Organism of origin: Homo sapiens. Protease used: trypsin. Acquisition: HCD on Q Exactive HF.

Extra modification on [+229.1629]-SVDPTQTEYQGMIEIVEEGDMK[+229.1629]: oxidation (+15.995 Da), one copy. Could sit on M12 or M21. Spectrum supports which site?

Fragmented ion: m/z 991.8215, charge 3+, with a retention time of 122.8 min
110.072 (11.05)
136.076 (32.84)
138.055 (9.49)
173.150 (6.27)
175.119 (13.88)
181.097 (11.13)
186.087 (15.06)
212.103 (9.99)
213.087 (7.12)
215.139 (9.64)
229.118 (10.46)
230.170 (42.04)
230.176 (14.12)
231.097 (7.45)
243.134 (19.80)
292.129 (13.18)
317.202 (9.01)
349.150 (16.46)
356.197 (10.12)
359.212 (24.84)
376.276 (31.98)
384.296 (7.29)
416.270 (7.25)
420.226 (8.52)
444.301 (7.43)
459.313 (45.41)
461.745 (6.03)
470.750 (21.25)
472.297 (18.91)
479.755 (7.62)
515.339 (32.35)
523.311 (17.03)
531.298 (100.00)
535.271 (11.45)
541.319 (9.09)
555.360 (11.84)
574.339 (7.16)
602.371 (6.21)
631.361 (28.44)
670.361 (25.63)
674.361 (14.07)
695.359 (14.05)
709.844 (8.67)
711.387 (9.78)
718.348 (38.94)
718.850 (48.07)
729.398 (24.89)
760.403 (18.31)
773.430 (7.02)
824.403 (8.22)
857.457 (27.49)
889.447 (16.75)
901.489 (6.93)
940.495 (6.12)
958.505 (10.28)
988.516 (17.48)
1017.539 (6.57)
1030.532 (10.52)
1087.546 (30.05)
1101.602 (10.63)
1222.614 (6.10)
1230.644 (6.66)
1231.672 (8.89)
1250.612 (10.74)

Evidence: y2 at 523.311, y4 at 695.359 and y5 at 824.403. Fits M21. Does not fit M12. Localized to M21: [+229.1629]-SVDPTQTEYQGMIEIVEEGDM[+15.9949]K[+229.1629].

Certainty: 99%
Fragment annotation:
136.08 → Y immonium
230.17 → tag ion
317.20 → b1
349.15 → internal YQG
376.28 → y1
416.27 → b2
459.31 → y2-CH4SO
523.31 → y2
531.30 → b3
574.34 → y3-CH4SO
631.36 → y4-CH4SO
695.36 → y4
711.39 → b5-H2O
729.40 → b5
760.40 → y5-CH4SO
824.40 → y5
857.46 → b6
889.45 → y6-CH4SO
940.50 → b7-H2O
958.51 → b7
988.52 → y7-CH4SO
1087.55 → b8
1101.60 → y8-CH4SO
1222.61 → a9
1230.64 → y9-CH4SO
1250.61 → b9